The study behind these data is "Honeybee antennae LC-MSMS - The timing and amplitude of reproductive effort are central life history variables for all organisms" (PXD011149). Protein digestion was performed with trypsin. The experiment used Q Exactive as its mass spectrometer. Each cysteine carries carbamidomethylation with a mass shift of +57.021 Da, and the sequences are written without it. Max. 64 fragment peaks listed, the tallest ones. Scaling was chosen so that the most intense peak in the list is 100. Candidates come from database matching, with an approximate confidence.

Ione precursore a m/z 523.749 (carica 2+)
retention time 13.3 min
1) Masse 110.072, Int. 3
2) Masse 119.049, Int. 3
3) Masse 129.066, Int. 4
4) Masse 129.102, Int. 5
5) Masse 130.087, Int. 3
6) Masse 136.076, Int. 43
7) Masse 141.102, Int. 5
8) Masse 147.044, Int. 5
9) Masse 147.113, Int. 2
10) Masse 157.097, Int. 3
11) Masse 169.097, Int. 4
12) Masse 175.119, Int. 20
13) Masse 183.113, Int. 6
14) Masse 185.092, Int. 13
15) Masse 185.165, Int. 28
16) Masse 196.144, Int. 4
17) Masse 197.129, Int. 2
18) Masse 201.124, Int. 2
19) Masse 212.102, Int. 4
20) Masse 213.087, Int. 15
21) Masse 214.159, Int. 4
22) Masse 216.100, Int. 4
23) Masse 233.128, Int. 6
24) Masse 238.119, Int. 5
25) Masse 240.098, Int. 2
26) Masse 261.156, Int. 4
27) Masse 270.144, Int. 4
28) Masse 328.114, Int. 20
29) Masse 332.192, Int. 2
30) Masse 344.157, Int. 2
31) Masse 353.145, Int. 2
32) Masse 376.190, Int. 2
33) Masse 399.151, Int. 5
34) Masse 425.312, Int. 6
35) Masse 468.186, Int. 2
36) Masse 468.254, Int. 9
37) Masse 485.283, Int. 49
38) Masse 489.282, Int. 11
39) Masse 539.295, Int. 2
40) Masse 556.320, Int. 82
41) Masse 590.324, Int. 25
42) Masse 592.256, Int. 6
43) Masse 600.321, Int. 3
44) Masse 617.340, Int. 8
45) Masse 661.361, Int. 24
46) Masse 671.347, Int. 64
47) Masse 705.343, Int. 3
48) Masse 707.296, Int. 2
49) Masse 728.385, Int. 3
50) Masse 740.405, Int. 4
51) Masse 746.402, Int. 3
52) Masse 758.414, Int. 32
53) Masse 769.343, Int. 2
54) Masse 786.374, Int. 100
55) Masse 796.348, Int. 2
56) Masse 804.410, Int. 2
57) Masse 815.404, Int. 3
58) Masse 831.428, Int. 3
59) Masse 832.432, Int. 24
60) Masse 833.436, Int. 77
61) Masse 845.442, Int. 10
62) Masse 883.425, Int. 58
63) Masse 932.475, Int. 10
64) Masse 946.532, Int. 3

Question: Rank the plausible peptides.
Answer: YPDDAPNVR [confident, 99%]

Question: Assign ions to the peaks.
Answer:
y(7) 786.37
y(5) 556.32
y(6) 671.35
y(8) 883.43
y(4) 485.28
immonium Y 136.08
int(PDD) 328.11
y(1) 175.12
int(PD) 213.09
int(PD-28) 185.09
y(4)-17 468.25
a(2) 233.13
int(AP-28) 141.10
int(PDDA) 399.15
int(PN) 212.10
int(AP) 169.10
y(5)-17 539.30
y(7)-17 769.34

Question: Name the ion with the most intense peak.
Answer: The ion at m/z 786.374 is y(7), corresponding to the last 7 residues (DDAPNVR), charge 1+.

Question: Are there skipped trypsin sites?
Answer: Missed cleavages: none.

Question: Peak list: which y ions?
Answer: y1, y4, y5, y6, y7 and y8.

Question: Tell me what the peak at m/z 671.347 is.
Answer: m/z 671.347: y(6), the last 6 residues (DAPNVR), charge 1+.